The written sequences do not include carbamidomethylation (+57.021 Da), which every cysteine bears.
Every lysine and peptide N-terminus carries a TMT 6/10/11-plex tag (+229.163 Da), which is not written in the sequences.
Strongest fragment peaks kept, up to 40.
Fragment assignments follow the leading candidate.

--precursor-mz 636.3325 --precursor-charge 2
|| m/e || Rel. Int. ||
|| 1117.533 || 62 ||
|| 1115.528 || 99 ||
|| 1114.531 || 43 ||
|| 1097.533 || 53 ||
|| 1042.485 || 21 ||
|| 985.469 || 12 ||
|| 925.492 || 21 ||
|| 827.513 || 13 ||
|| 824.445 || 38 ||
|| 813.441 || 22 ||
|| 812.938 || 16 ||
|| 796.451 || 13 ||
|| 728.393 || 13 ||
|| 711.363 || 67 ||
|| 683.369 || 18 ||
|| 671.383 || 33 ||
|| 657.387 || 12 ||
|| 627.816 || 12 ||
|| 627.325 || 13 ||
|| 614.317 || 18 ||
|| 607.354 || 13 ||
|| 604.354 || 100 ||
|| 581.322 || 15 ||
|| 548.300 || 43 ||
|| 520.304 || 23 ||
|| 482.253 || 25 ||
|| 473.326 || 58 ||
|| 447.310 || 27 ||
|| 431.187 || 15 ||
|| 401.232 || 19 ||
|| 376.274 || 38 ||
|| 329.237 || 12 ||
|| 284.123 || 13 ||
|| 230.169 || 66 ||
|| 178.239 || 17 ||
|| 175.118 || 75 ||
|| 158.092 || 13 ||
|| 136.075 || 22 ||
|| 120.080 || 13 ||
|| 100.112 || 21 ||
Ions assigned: y1 +R (175.118), y8 (985.469), b2 +GN (401.232), b3 +F (548.300), b4 +Y (711.363), b5 +I (824.445), b6 +T (925.492), b8 +GD (1097.533), y1-NH3 (158.092), y4-NH3 (431.187), a3 (520.304), a4 (683.369), a5 (796.451), p-H2O++ (627.325), p-NH3++ (627.816), imm(F) (120.080), imm(Y) (136.075), whole tag (230.169)
ID: GNFYITGDR [0.99]
Molecular formula: C54[13C]4H87N14[15N]O17
Calculated mass: 1270.6509 Da
Precursor error: -0.3 ppm
Intensity explained: 44%
Bonds covered: 7 of 8
Species: Felis catus
Precursor neutral mass: 1270.650 Da

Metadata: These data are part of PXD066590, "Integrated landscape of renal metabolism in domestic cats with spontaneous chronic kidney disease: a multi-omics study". Organism: Felis catus. Digestion of the proteins employed trypsin. Acquisition instrument: Orbitrap Fusion Lumos.